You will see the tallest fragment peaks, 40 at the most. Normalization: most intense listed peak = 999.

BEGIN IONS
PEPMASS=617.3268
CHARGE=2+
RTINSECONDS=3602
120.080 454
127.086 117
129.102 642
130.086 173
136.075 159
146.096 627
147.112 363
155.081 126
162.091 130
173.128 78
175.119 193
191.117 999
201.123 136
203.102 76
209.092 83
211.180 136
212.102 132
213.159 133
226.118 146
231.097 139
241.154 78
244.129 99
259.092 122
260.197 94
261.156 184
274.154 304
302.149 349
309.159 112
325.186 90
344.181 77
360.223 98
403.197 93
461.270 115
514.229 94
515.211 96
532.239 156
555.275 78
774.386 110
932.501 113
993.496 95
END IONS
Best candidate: [+26.0157]-FQTEIQTVNK (0.90)
PTMs: an acetaldehyde adduct on the N-terminus; Calculated mass: 1232.6401 Da; Mass error: -0.9 ppm; Explained intensity: 59%; Bonds covered: 7 of 9; Protein match: Aspartate--tRNA ligase, cytoplasmic (DARS1, P14868); Protein's organism: Homo sapiens
Labelled peaks: 147.112 (y1), 261.156 (y2), 360.223 (y3), 461.270 (y4), 932.501 (y8), 302.149 (b2), 403.197 (b3), 532.239 (b4), 129.102 (y1-H2O), 130.086 (y1-NH3), 244.129 (y2-NH3), 514.229 (b4-H2O), 515.211 (b4-NH3), 146.096 (a1), 274.154 (a2), 173.128 (int(TV-CO)), 201.123 (int(TV)), 203.102 (int(TE-CO)), 231.097 (int(TE)), 344.181 (int(TEI)), 120.080 (Imm-F)

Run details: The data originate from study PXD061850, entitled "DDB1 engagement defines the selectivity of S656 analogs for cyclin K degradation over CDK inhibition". Source organism: Homo sapiens. Sample conditions: strain: OCI-AML5; material: cells. The digest was prepared with trypsin. Which instrument and fragmentation? Q Exactive HF and HCD.